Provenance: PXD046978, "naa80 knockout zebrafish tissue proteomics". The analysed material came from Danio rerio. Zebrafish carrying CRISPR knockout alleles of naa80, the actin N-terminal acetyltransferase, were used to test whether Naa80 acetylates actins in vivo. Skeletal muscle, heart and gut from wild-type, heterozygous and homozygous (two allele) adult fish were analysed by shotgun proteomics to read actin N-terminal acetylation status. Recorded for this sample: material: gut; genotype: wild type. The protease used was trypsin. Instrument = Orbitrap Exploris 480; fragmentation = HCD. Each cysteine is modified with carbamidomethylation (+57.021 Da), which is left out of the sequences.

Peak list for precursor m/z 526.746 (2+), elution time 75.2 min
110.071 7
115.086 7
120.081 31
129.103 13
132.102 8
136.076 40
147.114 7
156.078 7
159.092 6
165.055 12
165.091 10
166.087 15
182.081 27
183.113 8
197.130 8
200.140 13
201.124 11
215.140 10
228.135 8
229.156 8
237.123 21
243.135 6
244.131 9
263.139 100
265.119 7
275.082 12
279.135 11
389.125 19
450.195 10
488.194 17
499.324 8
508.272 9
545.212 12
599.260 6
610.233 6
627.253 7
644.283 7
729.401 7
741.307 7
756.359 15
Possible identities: {"CNNVGVNIY": 0.99}
PTMs: only the fixed ones | Formula: C44H69N13O15S | Calculated mass: 1051.4757 Da | Backbone bonds with an ion: 6 of 8 | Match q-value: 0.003 | Precursor neutral mass: 1051.477 Da
Labelled peaks: {"y1": 182.081, "y4": 508.272, "b2": 275.082, "b3": 389.125, "b4": 488.194, "b5": 545.212, "b6": 644.283, "b6-NH3": 627.253, "b7-NH3": 741.307, "imm(Y)": 136.076}